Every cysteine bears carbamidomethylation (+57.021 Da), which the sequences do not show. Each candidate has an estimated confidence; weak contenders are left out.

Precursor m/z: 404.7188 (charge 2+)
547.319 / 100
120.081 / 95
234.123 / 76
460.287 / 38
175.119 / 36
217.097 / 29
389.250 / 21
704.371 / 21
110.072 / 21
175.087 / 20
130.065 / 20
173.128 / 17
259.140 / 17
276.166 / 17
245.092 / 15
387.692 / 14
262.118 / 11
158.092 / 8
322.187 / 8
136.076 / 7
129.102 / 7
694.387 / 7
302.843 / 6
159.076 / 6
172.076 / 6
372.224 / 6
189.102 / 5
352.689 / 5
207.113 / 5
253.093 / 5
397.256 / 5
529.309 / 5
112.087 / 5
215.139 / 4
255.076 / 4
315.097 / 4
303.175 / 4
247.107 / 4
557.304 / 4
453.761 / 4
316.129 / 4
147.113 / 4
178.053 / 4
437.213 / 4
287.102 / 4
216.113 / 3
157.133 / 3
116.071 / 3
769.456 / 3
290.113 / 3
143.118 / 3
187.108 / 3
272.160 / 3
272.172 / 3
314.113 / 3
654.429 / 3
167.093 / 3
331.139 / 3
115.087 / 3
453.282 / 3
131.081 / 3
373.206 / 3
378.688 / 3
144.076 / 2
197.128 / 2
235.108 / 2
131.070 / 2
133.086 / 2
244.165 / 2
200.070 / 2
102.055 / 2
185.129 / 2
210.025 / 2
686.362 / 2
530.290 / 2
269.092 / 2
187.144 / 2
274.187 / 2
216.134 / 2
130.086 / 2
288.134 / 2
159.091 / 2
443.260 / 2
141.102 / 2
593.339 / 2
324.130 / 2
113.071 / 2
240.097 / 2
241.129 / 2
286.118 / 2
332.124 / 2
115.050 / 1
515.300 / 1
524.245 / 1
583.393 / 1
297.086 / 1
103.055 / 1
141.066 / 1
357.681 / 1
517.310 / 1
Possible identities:
1. NFSALTR (0.99)
Molecular formula: C35H57N11O11
Share of listed intensity explained: 64%
Cleavages seen: 6 of 6
Neutral mass: 807.423 Da
Order taken from the database: none
Peak identities: 175.12 [y1], 276.17 [y2], 389.25 [y3], 460.29 [y4], 547.32 [y5], 694.39 [y6], 262.12 [b2], 158.09 [y1-17], 259.14 [y2-17], 372.22 [y3-17], 443.26 [y4-17], 529.31 [y5-18], 530.29 [y5-17], 245.09 [b2-17], 331.14 [b3-18], 332.12 [b3-17], 234.12 [a2], 131.08 [int SA-28], 141.07 [int SA-18], 157.13 [int AL-28], 159.08 [int SA], 185.13 [int AL], 187.14 [int LT-28], 197.13 [int LT-18], 207.11 [int FS-28], 215.14 [int LT], 217.10 [int FS-18], 235.11 [int FS], 272.16 [int SAL], 373.21 [int SALT], 112.09 [immonium R-17], 120.08 [immonium F]

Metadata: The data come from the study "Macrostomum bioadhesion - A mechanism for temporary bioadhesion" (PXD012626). Organism(s): Macrostomum lignano. The sample: strain: DV1; material: adhesive footprints. Digestion protease: trypsin. MS instrument: Q Exactive | fragmentation: HCD.